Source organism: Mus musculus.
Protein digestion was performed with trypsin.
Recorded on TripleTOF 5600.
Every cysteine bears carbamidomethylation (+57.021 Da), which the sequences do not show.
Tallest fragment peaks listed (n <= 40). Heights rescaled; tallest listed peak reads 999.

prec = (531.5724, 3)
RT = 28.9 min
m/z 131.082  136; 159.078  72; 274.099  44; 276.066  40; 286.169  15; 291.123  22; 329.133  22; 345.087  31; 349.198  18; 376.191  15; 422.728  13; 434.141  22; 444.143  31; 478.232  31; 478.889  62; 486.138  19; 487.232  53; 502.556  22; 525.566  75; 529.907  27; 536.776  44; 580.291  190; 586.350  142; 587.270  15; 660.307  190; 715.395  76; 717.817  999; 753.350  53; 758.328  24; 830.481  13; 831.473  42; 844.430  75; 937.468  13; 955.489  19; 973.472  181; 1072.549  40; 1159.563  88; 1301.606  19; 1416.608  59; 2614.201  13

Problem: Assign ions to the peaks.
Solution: 586.350 [y4] | 715.395 [y5 +E] | 844.430 [y6 +E] | 973.472 [y7 +E] | 487.232 [y7^2] | 1072.549 [y8 +V] | 536.776 [y8^2] | 1159.563 [y9 +S] | 580.291 [y9^2] | 660.307 [y10^2 +C] | 717.817 [y11^2 +D] | 753.350 [y12^2 +A] | 159.078 [b2 +SA] | 274.099 [b3 +D] | 434.141 [b4 +C] | 349.198 [y5-H2O^2] | 478.232 [y7-H2O^2] | 1301.606 [y10-H2O] | 1416.608 [y11-H2O] | 131.082 [a2] | 525.566 [parent-H2O^3] | 276.066 [internal DC]

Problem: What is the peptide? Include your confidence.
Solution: SADCSVEEEPWKR (confidence 99%)

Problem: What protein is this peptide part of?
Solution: Excitatory amino acid transporter 2 (Slc1a2, P43006), residues 558 to 570.

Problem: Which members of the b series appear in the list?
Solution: b2, b3 and b4.